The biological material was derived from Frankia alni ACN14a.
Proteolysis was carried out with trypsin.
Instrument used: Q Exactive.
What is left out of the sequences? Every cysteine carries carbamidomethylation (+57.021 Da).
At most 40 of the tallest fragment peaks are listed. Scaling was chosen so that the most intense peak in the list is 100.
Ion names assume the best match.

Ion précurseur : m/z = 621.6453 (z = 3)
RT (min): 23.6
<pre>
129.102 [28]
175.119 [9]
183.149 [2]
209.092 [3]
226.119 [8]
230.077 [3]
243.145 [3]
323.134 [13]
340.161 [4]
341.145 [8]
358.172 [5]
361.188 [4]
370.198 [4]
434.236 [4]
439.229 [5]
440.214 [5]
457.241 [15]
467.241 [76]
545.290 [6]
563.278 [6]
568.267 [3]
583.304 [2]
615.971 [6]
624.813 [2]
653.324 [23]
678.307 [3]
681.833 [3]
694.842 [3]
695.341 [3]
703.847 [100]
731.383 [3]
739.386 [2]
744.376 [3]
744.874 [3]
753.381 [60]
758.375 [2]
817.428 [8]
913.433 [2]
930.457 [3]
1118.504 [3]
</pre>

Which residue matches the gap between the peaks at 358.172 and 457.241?
The spacing of 99.069 matches valine (V), whose residue mass is 99.068.

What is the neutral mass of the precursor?
Evaluating 3 × (m/z − 1.00728) gives 1861.914 Da.

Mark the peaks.
y1 at 175.119, b2 at 230.077, int(NK) at 243.145, b3-18 at 340.161, b3-17 at 341.145, b3 at 358.172, y4 at 434.236, b4-18 at 439.229, b4-17 at 440.214, b4 at 457.241, y8^2 at 467.241, y15^3 at 545.290, y5 at 563.278, y10^2 at 568.267, y16^3 at 583.304, p-17^3 at 615.971, y11^2 at 624.813, y12^2 at 653.324, y6 at 678.307, y13-18^2 at 694.842, y13-17^2 at 695.341, y13^2 at 703.847, y14-18^2 at 744.376, y14-17^2 at 744.874, y14^2 at 753.381, y15^2 at 817.428, b9-17 at 913.433, b9 at 930.457, y10-17 at 1118.504

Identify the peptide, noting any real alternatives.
{"DNKVTGISDVRDETSAR": 0.99}